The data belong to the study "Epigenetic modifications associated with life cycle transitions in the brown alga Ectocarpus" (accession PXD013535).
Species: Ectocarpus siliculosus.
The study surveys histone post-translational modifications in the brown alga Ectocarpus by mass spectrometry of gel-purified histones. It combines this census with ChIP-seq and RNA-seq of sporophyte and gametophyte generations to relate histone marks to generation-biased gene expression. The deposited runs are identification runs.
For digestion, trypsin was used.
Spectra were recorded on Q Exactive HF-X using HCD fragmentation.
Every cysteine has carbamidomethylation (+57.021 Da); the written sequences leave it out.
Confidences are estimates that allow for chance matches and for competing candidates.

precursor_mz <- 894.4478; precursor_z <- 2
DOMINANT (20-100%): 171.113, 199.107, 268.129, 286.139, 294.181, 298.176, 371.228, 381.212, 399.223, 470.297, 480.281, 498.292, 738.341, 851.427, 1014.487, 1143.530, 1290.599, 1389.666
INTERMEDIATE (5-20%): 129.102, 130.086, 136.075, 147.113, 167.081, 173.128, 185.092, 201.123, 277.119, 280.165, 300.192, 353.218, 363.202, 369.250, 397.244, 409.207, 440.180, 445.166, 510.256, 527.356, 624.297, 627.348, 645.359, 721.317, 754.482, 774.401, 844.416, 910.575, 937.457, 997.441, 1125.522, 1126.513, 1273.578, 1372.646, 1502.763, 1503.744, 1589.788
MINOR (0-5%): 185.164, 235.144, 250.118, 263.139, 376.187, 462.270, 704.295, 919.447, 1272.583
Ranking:
  TPSLVFEYINNTDFK [99%]
Mods: none; Chemical formula: C83H122N18O26; Calculated monoisotopic mass: 1786.8778 Da; Precursor error: +1.8 ppm; Matched intensity: 90%; Backbone bonds with an ion: 13 of 14; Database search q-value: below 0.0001; Protein: non-specific serine/threonine protein kinase (Esi_0174_0014, D8LGL7); Organism: Ectocarpus siliculosus; Stretches of unproven order: T1-P2
Fragment annotation: y1 147.113, y2 294.181, y3 409.207, y4 510.256, y5 624.297, y6 738.341, y7 851.427, y8 1014.487, y9 1143.530, y10 1290.599, y11 1389.666, y12 1502.763, y13 1589.788, b2 199.107, b3 286.139, b4 399.223, b5 498.292, b6 645.359, b7 774.401, b8 937.457, y1-H2O 129.102, y1-NH3 130.086, y6-NH3 721.317, y9-H2O 1125.522, y9-NH3 1126.513, y10-H2O 1272.583, y10-NH3 1273.578, y11-NH3 1372.646, b3-H2O 268.129, b4-H2O 381.212, b5-H2O 480.281, b6-H2O 627.348, b8-H2O 919.447, a2 171.113, a4 371.228, a5 470.297, internal PS-H2O 167.081, internal SL-CO 173.128, internal PS 185.092, internal SL 201.123, internal FE 277.119, internal PSL-H2O 280.165, internal PSL 298.176, internal SLV 300.192, internal VFE 376.187, internal PSLV 397.244, internal FEY 440.180, internal NNTD 445.166, immonium Y 136.075